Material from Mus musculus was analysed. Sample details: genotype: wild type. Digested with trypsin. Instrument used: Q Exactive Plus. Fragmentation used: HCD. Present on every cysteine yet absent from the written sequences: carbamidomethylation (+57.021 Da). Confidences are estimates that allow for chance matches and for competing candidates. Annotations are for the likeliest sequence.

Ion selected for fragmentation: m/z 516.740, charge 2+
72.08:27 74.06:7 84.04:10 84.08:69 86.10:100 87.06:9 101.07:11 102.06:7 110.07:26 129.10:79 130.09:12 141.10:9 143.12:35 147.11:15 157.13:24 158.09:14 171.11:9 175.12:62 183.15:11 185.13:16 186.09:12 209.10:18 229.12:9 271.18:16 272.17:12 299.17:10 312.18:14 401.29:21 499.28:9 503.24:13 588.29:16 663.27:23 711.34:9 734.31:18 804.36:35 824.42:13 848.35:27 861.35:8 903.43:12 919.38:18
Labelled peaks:
immonium L/I 86.10
immonium N 87.06
a2 157.13
y1-NH3 158.09
y1 175.12
b2 185.13
internal AN 186.09
a3 271.18
y2 272.17
b3 299.17
y4 503.24
y5 663.27
y6 734.31
y7 848.35
y8 919.38
Likeliest peptide: IANACCAPR
Probability correct: 99%
Modifications: only the fixed ones; Elemental formula: C40H69N15O13S2; Calculated monoisotopic mass: 1031.4641 Da; Explained intensity: 43%; Bonds covered: 7 of 8; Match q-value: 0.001; Source protein: Vesicular inhibitory amino acid transporter (Slc32a1, O35633); Organism: Mus musculus; Measured neutral mass: 1031.465 Da; Order not fixed by the main ion series: C6-A7